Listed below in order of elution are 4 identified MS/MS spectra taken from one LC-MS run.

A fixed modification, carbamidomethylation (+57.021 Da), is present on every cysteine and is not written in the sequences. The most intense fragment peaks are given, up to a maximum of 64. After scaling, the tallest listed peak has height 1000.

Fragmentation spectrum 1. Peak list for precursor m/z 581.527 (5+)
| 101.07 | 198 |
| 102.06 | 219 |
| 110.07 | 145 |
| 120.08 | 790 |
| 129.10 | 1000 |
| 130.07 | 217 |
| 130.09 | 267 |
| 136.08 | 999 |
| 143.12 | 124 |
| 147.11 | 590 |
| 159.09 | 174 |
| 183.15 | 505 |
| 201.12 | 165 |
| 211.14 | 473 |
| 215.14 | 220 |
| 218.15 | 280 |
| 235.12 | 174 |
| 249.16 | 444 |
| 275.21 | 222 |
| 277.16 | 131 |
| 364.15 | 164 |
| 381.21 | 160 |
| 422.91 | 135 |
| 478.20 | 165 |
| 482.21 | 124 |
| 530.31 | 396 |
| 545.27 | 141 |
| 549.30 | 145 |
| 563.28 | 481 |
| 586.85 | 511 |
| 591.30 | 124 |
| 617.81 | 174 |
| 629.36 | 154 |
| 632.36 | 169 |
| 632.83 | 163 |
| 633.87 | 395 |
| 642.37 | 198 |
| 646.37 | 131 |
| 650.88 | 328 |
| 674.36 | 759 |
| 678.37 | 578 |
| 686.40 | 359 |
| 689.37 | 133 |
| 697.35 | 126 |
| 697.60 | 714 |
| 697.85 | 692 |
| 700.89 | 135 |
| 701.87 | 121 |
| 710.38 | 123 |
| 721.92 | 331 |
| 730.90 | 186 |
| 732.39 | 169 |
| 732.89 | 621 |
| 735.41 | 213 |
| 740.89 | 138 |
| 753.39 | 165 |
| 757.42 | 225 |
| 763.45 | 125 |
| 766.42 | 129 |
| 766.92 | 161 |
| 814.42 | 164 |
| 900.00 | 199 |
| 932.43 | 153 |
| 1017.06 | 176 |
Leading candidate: IPIFSAAGLPHNEIAAQICRQAGLVKK via the M+1 peak, near certain, 99%
Order taken from the database: I1-P2, I3-A6, A7-G8, P10-H11, N12-E13, C19-V25
Peak assignments:
| 101.07 | 198 | Q immonium
| 102.06 | 219 | E immonium
| 110.07 | 145 | H immonium
| 120.08 | 790 | F immonium
| 129.10 | 1000 | y1-H2O
| 130.07 | 217 | n/a
| 130.09 | 267 | y1-NH3
| 136.08 | 999 | n/a
| 143.12 | 124 | n/a
| 147.11 | 590 | y1
| 159.09 | 174 | n/a
| 183.15 | 505 | a2
| 201.12 | 165 | n/a
| 211.14 | 473 | b2
| 215.14 | 220 | n/a
| 218.15 | 280 | n/a
| 235.12 | 174 | PH internal
| 249.16 | 444 | n/a
| 275.21 | 222 | y2
| 277.16 | 131 | n/a
| 364.15 | 164 | n/a
| 381.21 | 160 | n/a
| 422.91 | 135 | n/a
| 478.20 | 165 | PHNE internal
| 482.21 | 124 | n/a
| 530.31 | 396 | y9++
| 545.27 | 141 | n/a
| 549.30 | 145 | n/a
| 563.28 | 481 | n/a
| 586.85 | 511 | y10++
| 591.30 | 124 | n/a
| 617.81 | 174 | n/a
| 629.36 | 154 | b6
| 632.36 | 169 | n/a
| 632.83 | 163 | n/a
| 633.87 | 395 | n/a
| 642.37 | 198 | y11-NH3++
| 646.37 | 131 | n/a
| 650.88 | 328 | y11++
| 674.36 | 759 | b13++
| 678.37 | 578 | y18+++
| 686.40 | 359 | y12++
| 689.37 | 133 | n/a
| 697.35 | 126 | n/a
| 697.60 | 714 | n/a
| 697.85 | 692 | n/a
| 700.89 | 135 | n/a
| 701.87 | 121 | n/a
| 710.38 | 123 | n/a
| 721.92 | 331 | y13++
| 730.90 | 186 | b14++
| 732.39 | 169 | n/a
| 732.89 | 621 | n/a
| 735.41 | 213 | n/a
| 740.89 | 138 | n/a
| 753.39 | 165 | n/a
| 757.42 | 225 | b8
| 763.45 | 125 | n/a
| 766.42 | 129 | b15++
| 766.92 | 161 | b15++ iso1
| 814.42 | 164 | n/a
| 900.00 | 199 | y16++
| 932.43 | 153 | n/a
| 1017.06 | 176 | y18++

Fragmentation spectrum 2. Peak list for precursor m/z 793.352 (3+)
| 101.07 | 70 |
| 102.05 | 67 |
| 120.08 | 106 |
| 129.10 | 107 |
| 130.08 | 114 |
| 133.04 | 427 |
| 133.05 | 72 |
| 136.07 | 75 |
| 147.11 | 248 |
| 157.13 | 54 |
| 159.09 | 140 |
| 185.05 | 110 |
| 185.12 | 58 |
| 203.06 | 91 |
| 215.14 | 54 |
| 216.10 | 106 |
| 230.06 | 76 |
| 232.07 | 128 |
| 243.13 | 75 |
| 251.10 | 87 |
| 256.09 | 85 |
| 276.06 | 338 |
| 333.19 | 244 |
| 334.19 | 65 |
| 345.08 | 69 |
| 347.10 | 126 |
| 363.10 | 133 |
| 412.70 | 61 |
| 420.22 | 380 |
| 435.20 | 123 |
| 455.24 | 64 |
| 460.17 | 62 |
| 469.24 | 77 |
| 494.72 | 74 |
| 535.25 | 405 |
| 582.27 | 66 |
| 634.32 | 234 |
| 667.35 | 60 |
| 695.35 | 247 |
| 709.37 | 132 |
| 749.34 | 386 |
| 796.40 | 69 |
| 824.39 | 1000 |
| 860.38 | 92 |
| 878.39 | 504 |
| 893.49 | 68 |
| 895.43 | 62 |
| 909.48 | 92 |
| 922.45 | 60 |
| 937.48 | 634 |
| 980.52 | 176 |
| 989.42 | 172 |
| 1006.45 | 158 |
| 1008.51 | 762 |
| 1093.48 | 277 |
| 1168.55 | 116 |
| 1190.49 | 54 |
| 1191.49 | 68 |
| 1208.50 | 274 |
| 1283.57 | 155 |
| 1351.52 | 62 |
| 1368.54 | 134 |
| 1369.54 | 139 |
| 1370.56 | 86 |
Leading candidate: DYRFLELACDSQEDVDSWK via the M+2 peak, near certain, 99%
Order taken from the database: D1-R3, W18-K19
Peak assignments:
| 101.07 | 70 | n/a
| 102.05 | 67 | n/a
| 120.08 | 106 | n/a
| 129.10 | 107 | n/a
| 130.08 | 114 | n/a
| 133.04 | 427 | n/a
| 133.05 | 72 | n/a
| 136.07 | 75 | n/a
| 147.11 | 248 | n/a
| 157.13 | 54 | n/a
| 159.09 | 140 | n/a
| 185.05 | 110 | n/a
| 185.12 | 58 | n/a
| 203.06 | 91 | n/a
| 215.14 | 54 | LE-CO internal
| 216.10 | 106 | SQ internal
| 230.06 | 76 | n/a
| 232.07 | 128 | AC internal
| 243.13 | 75 | LE internal
| 251.10 | 87 | a2
| 256.09 | 85 | n/a
| 276.06 | 338 | CD internal
| 333.19 | 244 | y2
| 334.19 | 65 | n/a
| 345.08 | 69 | n/a
| 347.10 | 126 | ACD internal
| 363.10 | 133 | CDS internal
| 412.70 | 61 | b6++
| 420.22 | 380 | y3
| 435.20 | 123 | b3
| 455.24 | 64 | n/a
| 460.17 | 62 | n/a
| 469.24 | 77 | b7++
| 494.72 | 74 | y8-H2O++
| 535.25 | 405 | y4
| 582.27 | 66 | b4
| 634.32 | 234 | y5
| 667.35 | 60 | a5
| 695.35 | 247 | b5
| 709.37 | 132 | n/a
| 749.34 | 386 | y6
| 796.40 | 69 | a6
| 824.39 | 1000 | b6
| 860.38 | 92 | y7-H2O
| 878.39 | 504 | y7
| 893.49 | 68 | n/a
| 895.43 | 62 | n/a
| 909.48 | 92 | a7
| 922.45 | 60 | n/a
| 937.48 | 634 | b7
| 980.52 | 176 | a8
| 989.42 | 172 | y8-NH3
| 1006.45 | 158 | y8
| 1008.51 | 762 | b8
| 1093.48 | 277 | y9
| 1168.55 | 116 | b9
| 1190.49 | 54 | y10-H2O
| 1191.49 | 68 | y10-NH3
| 1208.50 | 274 | y10
| 1283.57 | 155 | b10
| 1351.52 | 62 | y11-NH3
| 1368.54 | 134 | y11
| 1369.54 | 139 | y11 iso1
| 1370.56 | 86 | n/a

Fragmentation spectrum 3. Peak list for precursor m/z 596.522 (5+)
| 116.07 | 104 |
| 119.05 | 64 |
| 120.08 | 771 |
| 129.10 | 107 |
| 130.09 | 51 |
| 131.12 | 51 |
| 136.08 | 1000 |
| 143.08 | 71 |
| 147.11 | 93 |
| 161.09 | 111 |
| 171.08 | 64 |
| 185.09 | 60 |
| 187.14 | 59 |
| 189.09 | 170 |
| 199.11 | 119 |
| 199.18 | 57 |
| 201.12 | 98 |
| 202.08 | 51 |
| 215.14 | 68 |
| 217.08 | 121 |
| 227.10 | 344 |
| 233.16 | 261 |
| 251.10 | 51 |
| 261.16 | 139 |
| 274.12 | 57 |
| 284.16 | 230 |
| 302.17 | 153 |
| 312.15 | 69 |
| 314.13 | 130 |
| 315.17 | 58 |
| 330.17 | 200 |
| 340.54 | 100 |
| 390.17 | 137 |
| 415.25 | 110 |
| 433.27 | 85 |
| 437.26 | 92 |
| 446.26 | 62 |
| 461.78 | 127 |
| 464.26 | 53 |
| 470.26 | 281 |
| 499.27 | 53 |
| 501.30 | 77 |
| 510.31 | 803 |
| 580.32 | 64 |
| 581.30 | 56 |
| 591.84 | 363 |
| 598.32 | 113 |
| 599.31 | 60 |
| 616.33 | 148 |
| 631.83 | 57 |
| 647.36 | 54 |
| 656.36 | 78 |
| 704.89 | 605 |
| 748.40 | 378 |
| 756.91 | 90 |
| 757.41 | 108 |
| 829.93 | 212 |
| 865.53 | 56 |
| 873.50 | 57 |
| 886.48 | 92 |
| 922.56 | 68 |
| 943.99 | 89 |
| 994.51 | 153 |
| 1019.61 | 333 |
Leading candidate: STLINSLFLTDLYSPEYPGPSHRIKK via the M+2 peak, near certain, 99%
Order taken from the database: S1-T2, N5-S6, L7-L9, P20-K25
Peak assignments:
| 116.07 | 104 | n/a
| 119.05 | 64 | n/a
| 120.08 | 771 | F immonium
| 129.10 | 107 | y1-H2O
| 130.09 | 51 | y1-NH3
| 131.12 | 51 | n/a
| 136.08 | 1000 | Y immonium
| 143.08 | 71 | n/a
| 147.11 | 93 | y1
| 161.09 | 111 | a2
| 171.08 | 64 | b2-H2O
| 185.09 | 60 | SP internal
| 187.14 | 59 | TL-CO internal
| 189.09 | 170 | b2
| 199.11 | 119 | PE-CO internal
| 199.18 | 57 | n/a
| 201.12 | 98 | SL internal
| 202.08 | 51 | NS internal
| 215.14 | 68 | TL internal
| 217.08 | 121 | TD internal
| 227.10 | 344 | PE internal
| 233.16 | 261 | LF-CO internal
| 251.10 | 51 | YS internal
| 261.16 | 139 | LF internal
| 274.12 | 57 | n/a
| 284.16 | 230 | b3-H2O
| 302.17 | 153 | b3
| 312.15 | 69 | LTD-H2O internal
| 314.13 | 130 | SPE internal
| 315.17 | 58 | INS internal
| 330.17 | 200 | LTD internal
| 340.54 | 100 | y9+++
| 390.17 | 137 | PEY internal
| 415.25 | 110 | b4
| 433.27 | 85 | y7++
| 437.26 | 92 | n/a
| 446.26 | 62 | n/a
| 461.78 | 127 | y8++
| 464.26 | 53 | n/a
| 470.26 | 281 | y12+++
| 499.27 | 53 | y13+++
| 501.30 | 77 | y9-H2O++
| 510.31 | 803 | y9++
| 580.32 | 64 | n/a
| 581.30 | 56 | n/a
| 591.84 | 363 | y10++
| 598.32 | 113 | b6-H2O
| 599.31 | 60 | b6-NH3
| 616.33 | 148 | b6
| 631.83 | 57 | n/a
| 647.36 | 54 | y11-H2O++
| 656.36 | 78 | y11++
| 704.89 | 605 | y12++
| 748.40 | 378 | y13++
| 756.91 | 90 | n/a
| 757.41 | 108 | n/a
| 829.93 | 212 | y14++
| 865.53 | 56 | y7
| 873.50 | 57 | n/a
| 886.48 | 92 | y15++
| 922.56 | 68 | y8
| 943.99 | 89 | y16++
| 994.51 | 153 | y17++
| 1019.61 | 333 | y9

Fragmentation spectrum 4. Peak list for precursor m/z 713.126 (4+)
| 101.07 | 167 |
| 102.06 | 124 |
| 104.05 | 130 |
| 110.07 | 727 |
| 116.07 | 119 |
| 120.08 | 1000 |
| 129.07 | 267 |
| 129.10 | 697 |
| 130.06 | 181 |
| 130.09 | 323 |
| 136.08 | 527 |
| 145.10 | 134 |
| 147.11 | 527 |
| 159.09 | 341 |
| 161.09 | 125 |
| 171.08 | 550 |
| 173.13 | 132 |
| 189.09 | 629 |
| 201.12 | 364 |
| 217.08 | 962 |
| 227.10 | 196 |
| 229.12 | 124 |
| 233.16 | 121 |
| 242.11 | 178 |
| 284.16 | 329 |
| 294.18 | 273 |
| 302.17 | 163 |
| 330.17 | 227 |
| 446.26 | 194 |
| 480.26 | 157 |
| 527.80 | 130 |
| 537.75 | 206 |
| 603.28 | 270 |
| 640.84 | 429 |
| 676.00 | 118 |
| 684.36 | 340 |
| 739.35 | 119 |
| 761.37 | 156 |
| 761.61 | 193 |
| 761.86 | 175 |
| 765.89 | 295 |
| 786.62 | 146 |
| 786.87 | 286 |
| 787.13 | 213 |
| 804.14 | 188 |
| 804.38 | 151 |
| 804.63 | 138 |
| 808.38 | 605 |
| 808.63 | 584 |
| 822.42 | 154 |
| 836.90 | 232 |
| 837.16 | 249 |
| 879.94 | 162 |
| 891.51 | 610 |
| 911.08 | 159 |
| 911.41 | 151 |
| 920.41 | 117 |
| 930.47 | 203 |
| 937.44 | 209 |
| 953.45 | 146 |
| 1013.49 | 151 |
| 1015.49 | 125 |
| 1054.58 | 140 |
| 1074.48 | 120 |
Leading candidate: STLINSLFLTDLYSPEYPGPSHRIK via the M+1 peak, very likely, 85%; else something else, long shot, 15%
Order taken from the database: S1-T2, I4-L9, P15-E16, P18-I24
Peak assignments:
| 101.07 | 167 | n/a
| 102.06 | 124 | E immonium
| 104.05 | 130 | n/a
| 110.07 | 727 | H immonium
| 116.07 | 119 | n/a
| 120.08 | 1000 | F immonium
| 129.07 | 267 | n/a
| 129.10 | 697 | y1-H2O
| 130.06 | 181 | n/a
| 130.09 | 323 | y1-NH3
| 136.08 | 527 | Y immonium
| 145.10 | 134 | n/a
| 147.11 | 527 | y1
| 159.09 | 341 | n/a
| 161.09 | 125 | a2
| 171.08 | 550 | b2-H2O
| 173.13 | 132 | SL-CO internal
| 189.09 | 629 | b2
| 201.12 | 364 | SL internal
| 217.08 | 962 | TD internal
| 227.10 | 196 | PE internal
| 229.12 | 124 | DL internal
| 233.16 | 121 | n/a
| 242.11 | 178 | GPS internal
| 284.16 | 329 | b3-H2O
| 294.18 | 273 | n/a
| 302.17 | 163 | b3
| 330.17 | 227 | LTD internal
| 446.26 | 194 | y8++
| 480.26 | 157 | n/a
| 527.80 | 130 | y9++
| 537.75 | 206 | n/a
| 603.28 | 270 | n/a
| 640.84 | 429 | y11++
| 676.00 | 118 | n/a
| 684.36 | 340 | y12++
| 739.35 | 119 | n/a
| 761.37 | 156 | n/a
| 761.61 | 193 | n/a
| 761.86 | 175 | n/a
| 765.89 | 295 | y13++
| 786.62 | 146 | n/a
| 786.87 | 286 | n/a
| 787.13 | 213 | n/a
| 804.14 | 188 | n/a
| 804.38 | 151 | n/a
| 804.63 | 138 | n/a
| 808.38 | 605 | n/a
| 808.63 | 584 | n/a
| 822.42 | 154 | y14++
| 836.90 | 232 | n/a
| 837.16 | 249 | n/a
| 879.94 | 162 | y15++
| 891.51 | 610 | y8
| 911.08 | 159 | n/a
| 911.41 | 151 | n/a
| 920.41 | 117 | n/a
| 930.47 | 203 | y16++
| 937.44 | 209 | n/a
| 953.45 | 146 | n/a
| 1013.49 | 151 | n/a
| 1015.49 | 125 | n/a
| 1054.58 | 140 | y9
| 1074.48 | 120 | n/a

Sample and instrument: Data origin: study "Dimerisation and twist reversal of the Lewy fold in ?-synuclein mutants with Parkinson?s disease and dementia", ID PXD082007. This sample is of Homo sapiens origin. The digest was prepared with trypsin. Fragment ions were generated by HCD.